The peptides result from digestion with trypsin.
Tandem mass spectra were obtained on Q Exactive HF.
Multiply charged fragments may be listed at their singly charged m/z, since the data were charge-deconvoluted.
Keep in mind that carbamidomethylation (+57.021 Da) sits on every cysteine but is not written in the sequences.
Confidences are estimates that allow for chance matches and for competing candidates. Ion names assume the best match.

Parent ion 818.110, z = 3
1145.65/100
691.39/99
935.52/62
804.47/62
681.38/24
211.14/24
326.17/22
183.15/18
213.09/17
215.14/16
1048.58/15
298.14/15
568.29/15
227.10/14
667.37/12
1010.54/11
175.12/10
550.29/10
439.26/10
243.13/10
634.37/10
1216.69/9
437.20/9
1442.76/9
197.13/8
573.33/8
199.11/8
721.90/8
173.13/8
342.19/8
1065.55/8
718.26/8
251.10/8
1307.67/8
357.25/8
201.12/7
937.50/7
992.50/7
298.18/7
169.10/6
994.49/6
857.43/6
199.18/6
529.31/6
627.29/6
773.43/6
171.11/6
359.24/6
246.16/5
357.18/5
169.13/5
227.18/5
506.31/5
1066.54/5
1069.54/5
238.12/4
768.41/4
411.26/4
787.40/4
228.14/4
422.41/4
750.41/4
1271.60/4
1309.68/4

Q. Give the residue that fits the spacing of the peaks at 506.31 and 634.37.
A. Here the gap is 128.06, a match for glutamine (Q) with its residue mass of 128.06.

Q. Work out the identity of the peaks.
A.
169.10  int(AP)
171.11  int(LG)
175.12  y1+
183.15  int(LP-CO)
199.11  int(TP)
199.18  int(LI-CO)
211.14  int(LP)
213.09  int(PD)
215.14  a2+
227.10  int(PE)
227.18  int(LI)
243.13  b2+
246.16  y2+
298.14  int(PEA)
326.17  int(LPD)
342.19  int(PLM)
359.24  y3+
437.20  b4-H2O+
439.26  int(LPDL)
506.31  y4+
550.29  b5-H2O+
568.29  b5+
573.33  y10++
634.37  y5+
667.37  int(PDLILD)
681.38  b6+
691.39  y6+
721.90  y13++
804.47  y7+
935.52  y8+
1010.54  b9+
1048.58  y9+
1145.65  y10+
1216.69  y11+
1307.67  b12+
1442.76  y13+

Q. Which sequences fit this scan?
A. ELPDLILDTPEAPLMLGQFIAR (0.99)

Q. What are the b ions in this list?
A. b2, b5, b6, b9 and b12.

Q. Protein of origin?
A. Programmed cell death protein 4 (pdcd4a, F1QBM2), residues 247 to 268.

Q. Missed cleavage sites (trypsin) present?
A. None were missed.

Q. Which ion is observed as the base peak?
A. m/z 1145.65 represents y10+, namely the last 10 residues (PLMLGQFIAR), charge 1+.